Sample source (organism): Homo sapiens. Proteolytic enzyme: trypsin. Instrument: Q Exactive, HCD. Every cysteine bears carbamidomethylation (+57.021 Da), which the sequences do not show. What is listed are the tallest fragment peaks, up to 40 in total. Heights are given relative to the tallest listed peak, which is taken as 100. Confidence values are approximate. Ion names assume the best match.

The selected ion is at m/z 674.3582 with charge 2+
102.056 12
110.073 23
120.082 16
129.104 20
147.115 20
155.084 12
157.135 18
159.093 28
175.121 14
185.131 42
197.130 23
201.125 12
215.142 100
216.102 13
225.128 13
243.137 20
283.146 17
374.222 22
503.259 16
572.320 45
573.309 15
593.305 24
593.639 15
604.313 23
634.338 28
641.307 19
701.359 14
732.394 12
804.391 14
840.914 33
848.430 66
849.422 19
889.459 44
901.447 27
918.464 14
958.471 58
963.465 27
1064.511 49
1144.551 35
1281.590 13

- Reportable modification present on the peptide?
  The answer is no.

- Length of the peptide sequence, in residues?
  Residues: 12.

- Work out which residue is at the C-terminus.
  R, arginine.

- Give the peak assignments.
  y1 = 175.121; y3 = 374.222; y5 = 572.320; y6 = 701.359; y7 = 848.430; y8 = 963.465; y9 = 1064.511; b2 = 185.131; a2 = 157.135; immonium E = 102.056; immonium F = 120.082

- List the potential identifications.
  LAVTDFEPTQAR
How sure: 99%
Not ruled out: none in contention

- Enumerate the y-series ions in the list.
  y1, y3, y5, y6, y7, y8 and y9.

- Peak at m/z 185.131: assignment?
  The ion b2 accounts for m/z 185.131: the first 2 residues (LA), charge 1+.

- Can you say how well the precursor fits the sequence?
  The calculated m/z equals 674.3488; accordingly, the error equals +14.0 ppm.

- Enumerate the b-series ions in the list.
  b2.